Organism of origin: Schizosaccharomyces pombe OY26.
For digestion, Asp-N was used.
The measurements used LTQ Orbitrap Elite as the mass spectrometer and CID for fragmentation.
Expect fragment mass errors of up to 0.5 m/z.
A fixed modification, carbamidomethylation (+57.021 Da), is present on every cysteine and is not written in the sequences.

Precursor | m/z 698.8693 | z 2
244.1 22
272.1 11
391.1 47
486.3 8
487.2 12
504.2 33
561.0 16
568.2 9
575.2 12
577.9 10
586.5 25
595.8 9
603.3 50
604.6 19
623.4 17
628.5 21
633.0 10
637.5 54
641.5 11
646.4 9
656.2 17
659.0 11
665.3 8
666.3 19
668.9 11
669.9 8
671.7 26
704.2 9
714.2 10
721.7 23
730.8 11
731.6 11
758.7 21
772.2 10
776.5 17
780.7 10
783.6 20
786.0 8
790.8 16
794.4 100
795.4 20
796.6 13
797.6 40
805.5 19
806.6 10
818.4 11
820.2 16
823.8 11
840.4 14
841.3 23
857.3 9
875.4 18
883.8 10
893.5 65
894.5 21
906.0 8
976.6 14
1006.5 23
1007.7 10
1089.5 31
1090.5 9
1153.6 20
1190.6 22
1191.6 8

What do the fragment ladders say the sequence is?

For precursor m/z 698.8693 and charge 2+: neutral mass 1395.724 Da.

y series, reading in from the C-terminus, initial value water plus a proton (19.018):
y? 666.3: +647.3 = a gap, not read here
y? 794.4: +128.1 = K/Q
y? 893.5: +99.1 = V
y? 1006.5: +113.0 = L/I
y? 1153.6: +147.1 = F
Beyond the last y ion, up to the whole peptide (MH+): 243.1 = a gap that may be D + K/Q, or E + N, or G + W, or R + S (this step gives no order)

The b ions, taken from the N-terminus, build up from a proton (1.007):
b2 244.1: +243.1 = a gap that may be D + K/Q, or E + N, or G + W, or R + S (this step gives no order)
b3 391.1: +147.0 = F
b4 504.2: +113.1 = L/I
b5 603.3: +99.1 = V
b7 818.4: +215.1 = a gap that may be K/Q + S, or N + T (this step gives no order)
b8 875.4: +57.0 = G
b9 976.6: +101.2 = T
b10 1089.5: +112.9 = L/I
b11 1190.6: +101.1 = T
Remainder from the last b ion to MH+ minus water: 188.1 = a gap that may be G + M, or S + T (this step gives no order)

b 818.4 plus y 666.3 differs from the neutral mass plus two protons by 87.0 = S

Together the steps give [243.1]FLV(K/Q)SGTLT[188.1], with each open stretch written as its mass. Each L may be isoleucine.

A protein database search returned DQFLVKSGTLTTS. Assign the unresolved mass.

243.1 = DQ (calculated 243.086)
188.1 = TS (calculated 188.080)
Calculated mass 1395.725 Da; observed 1395.724 Da.

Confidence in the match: very high, 99%
Ions assigned:
666.3	y(7)
794.4	y(8)
893.5	y(9)
1006.5	y(10)
1153.6	y(11)
641.5	y(12)++
244.1	b(2)
391.1	b(3)
504.2	b(4)
603.3	b(5)
818.4	b(7)
875.4	b(8)
976.6	b(9)
1089.5	b(10)
1190.6	b(11)
486.3	b(4)-H2O
487.2	b(4)-NH3
857.3	b(8)-H2O
575.2	a(5)
795.4	y(8) isotope
894.5	y(9) isotope
1090.5	b(10) isotope
1191.6	b(11) isotope